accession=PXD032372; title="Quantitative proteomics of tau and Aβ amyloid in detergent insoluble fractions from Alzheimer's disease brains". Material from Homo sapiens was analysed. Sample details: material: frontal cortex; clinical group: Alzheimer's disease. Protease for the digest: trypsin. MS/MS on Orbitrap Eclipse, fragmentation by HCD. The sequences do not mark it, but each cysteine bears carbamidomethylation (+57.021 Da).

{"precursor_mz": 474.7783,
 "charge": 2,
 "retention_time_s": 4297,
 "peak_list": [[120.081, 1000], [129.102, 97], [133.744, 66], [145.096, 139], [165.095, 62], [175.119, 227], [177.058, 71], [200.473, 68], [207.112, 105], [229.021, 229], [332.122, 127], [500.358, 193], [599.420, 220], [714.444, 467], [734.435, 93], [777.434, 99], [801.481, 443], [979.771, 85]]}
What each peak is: 175.12 is y1 +R; 500.36 is y4 +LVL; 599.42 is y5 +V; 714.44 is y6 +D; 801.48 is y7 +S; 332.12 is b3-H2O; 207.11 is a2; 120.08 is imm(F)
Best hit: FSDVLVLR (high)
Molecular formula: C44H73N11O12 | Error: -2.1 ppm | Explained intensity: 73% | Bonds covered: 5 of 7 | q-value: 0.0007 | Source protein: Unconventional myosin-IXa (MYO9A, B2RTY4) | Species: Homo sapiens | Neutral mass: 947.542 Da